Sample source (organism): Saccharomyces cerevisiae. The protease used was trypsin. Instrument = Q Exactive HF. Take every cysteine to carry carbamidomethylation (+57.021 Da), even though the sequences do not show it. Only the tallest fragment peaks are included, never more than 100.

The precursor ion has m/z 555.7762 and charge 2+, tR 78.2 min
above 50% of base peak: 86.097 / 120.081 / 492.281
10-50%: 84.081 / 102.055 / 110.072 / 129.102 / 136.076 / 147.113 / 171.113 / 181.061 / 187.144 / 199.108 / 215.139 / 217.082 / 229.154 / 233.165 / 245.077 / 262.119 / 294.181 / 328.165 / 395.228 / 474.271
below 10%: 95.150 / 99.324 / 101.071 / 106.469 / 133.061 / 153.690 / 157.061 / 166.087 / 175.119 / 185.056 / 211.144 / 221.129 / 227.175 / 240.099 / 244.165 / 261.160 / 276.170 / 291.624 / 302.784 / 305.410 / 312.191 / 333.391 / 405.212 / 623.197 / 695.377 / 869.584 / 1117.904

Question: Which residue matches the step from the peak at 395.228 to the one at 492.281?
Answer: That is a gap of 97.053, so it matches proline (P) (residue mass 97.053).

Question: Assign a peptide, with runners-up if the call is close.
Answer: DEFNIPTFK
Conf.: fairly high, 95%

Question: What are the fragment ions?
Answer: imm(K-NH3) 84.08 | imm(L/I) 86.10 | imm(E) 102.06 | imm(F) 120.08 | y1-H2O+ 129.10 | y1+ 147.11 | internal PT-CO 171.11 | internal PT 199.11 | internal IP 211.14 | a2+ 217.08 | b2+ 245.08 | internal FN 262.12 | y2-H2O+ 276.17 | y2+ 294.18 | internal IPT 312.19 | y3+ 395.23 | y4-H2O+ 474.27 | y4+ 492.28

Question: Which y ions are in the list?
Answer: y1, y2, y3 and y4.